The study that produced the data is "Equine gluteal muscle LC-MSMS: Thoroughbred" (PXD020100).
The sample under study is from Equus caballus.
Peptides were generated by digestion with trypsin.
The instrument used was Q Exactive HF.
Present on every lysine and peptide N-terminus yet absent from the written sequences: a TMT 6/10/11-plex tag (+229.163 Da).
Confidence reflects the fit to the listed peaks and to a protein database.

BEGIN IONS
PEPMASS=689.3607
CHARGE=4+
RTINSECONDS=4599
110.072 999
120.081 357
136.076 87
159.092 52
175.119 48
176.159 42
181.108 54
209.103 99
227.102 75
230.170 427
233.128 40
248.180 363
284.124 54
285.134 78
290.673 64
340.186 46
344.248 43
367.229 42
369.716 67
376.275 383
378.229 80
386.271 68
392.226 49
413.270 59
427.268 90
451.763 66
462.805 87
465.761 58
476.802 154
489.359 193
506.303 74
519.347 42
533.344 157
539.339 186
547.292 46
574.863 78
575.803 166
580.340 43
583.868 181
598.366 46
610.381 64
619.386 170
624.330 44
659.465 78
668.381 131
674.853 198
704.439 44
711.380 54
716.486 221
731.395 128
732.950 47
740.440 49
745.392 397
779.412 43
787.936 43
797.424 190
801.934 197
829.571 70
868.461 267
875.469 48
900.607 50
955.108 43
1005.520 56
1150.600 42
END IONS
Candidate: RHPYFYGPELLFHAEEYK (near certain)
Modifications: only the fixed ones
Theoretical neutral mass: 2753.4372 Da
Precursor mass error: -8.5 ppm
Share of listed intensity explained: 59%
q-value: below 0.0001
From protein: Albumin (ALB, P35747)
Taxon: Equus caballus
Neutral mass: 2753.414 Da
Ion assignments: 110.072 -> H immonium, 120.081 -> F immonium, 136.076 -> Y immonium, 181.108 -> internal HA-CO, 209.103 -> internal HA, 227.102 -> internal PE, 230.170 -> whole tag, 284.124 -> internal GPE, 285.134 -> internal FH, 340.186 -> internal PEL, 376.275 -> y1, 386.271 -> b1, 392.226 -> b4^2+, 465.761 -> b5^2+, 506.303 -> b2-NH3, 539.339 -> y2, 547.292 -> b6^2+, 575.803 -> b7^2+, 624.330 -> b8^2+, 668.381 -> y3, 745.392 -> b10^2+, 779.412 -> y4-H2O, 797.424 -> y4, 801.934 -> b11^2+, 868.461 -> y5, 875.469 -> b12^2+, 1005.520 -> y6, 1150.600 -> b7